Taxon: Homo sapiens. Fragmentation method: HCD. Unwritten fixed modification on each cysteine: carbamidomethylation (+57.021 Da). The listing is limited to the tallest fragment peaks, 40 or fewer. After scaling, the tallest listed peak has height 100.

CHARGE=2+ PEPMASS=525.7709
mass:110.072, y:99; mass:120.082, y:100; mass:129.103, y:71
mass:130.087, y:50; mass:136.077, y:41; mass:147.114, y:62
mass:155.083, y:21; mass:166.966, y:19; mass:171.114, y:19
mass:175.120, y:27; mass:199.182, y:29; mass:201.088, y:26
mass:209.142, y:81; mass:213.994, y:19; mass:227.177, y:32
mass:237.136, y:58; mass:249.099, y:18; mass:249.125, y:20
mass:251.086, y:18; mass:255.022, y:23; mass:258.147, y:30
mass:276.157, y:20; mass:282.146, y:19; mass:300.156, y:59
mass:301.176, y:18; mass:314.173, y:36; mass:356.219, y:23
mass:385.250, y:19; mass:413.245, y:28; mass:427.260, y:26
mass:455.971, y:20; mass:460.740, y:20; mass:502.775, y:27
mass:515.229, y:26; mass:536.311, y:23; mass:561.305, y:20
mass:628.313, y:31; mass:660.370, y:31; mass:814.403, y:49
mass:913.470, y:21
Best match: HVYDLFEK
Match probability: 99%
Modifications: none | Elemental formula: C50H71N11O14 | Mass error: +8.6 ppm | Cleavages seen: 6 of 7 | Protein match: Spliceosome associated factor 3, U4/U6 recycling protein (SART3, Q15020) | Taxon: Homo sapiens | Precursor neutral mass: 1049.527 Da | Stretches of unproven order: Y3-D4
Peak labels:
* 120.08 = immonium F
* 110.07 = immonium H
* 209.14 = a2
* 129.10 = y1-H2O
* 147.11 = y1
* 237.14 = b2
* 130.09 = y1-NH3
* 814.40 = y6
* 136.08 = immonium Y
* 628.31 = b5
* 258.15 = y2-H2O
* 515.23 = b4
* 536.31 = y4
* 913.47 = y7
* 276.16 = y2